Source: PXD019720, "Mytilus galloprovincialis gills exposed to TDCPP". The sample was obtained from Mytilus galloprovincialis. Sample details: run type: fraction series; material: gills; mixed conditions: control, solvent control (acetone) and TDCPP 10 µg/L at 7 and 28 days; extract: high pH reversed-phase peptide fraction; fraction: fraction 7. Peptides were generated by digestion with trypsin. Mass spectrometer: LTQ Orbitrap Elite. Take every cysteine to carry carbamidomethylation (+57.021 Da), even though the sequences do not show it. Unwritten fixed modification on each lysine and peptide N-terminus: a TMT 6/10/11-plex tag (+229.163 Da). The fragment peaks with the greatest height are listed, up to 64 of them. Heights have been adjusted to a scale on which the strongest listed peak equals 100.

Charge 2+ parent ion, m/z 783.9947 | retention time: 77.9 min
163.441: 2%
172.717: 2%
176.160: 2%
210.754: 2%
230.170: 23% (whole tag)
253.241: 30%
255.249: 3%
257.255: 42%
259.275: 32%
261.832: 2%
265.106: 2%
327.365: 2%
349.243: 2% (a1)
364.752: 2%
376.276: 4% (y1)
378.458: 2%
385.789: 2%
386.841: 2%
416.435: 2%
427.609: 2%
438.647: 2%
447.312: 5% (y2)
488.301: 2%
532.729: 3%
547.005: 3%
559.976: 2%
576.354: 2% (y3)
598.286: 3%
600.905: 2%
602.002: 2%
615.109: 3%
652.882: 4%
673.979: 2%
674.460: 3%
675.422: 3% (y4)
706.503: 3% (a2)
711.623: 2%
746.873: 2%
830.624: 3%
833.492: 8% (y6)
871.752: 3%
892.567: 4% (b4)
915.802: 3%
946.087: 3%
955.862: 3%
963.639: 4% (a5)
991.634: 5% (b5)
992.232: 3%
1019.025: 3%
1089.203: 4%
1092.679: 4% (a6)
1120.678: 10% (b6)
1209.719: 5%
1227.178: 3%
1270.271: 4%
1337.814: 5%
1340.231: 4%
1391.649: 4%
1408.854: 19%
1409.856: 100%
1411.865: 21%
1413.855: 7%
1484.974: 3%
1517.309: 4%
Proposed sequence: FKGTVEAK
Estimated confidence: highly likely
Other candidates: -
Modified residues: only the fixed ones | Elemental formula: C64[13C]12H126N13[15N]3O18 | Precursor mass error: -0.1 ppm | Matched intensity: 17% | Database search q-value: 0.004 | Precursor neutral mass: 1565.975 Da